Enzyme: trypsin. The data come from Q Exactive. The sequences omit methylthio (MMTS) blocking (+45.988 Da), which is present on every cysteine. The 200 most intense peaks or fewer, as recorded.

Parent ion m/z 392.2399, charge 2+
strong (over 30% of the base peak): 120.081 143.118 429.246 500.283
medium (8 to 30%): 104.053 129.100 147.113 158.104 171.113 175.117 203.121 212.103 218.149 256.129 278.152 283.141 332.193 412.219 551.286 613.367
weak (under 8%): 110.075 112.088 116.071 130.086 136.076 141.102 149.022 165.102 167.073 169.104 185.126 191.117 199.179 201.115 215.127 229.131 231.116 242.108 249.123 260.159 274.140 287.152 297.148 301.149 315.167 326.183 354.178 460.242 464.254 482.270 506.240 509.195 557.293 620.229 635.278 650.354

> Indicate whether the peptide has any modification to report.
No.

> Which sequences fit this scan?
#1 GIIAPNAK	99%

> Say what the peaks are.
143.12 a2+, 429.25 y4+, 500.28 y5+, 283.14 int APN, 613.37 y6+, 212.10 int PN, 171.11 b2+, 147.11 y1+, 218.15 y2+, 332.19 y3+, 412.22 y4-NH3+, 130.09 y1-NH3+, 354.18 int APNA, 315.17 y3-NH3+, 215.13 y4++

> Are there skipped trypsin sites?
Count: 0.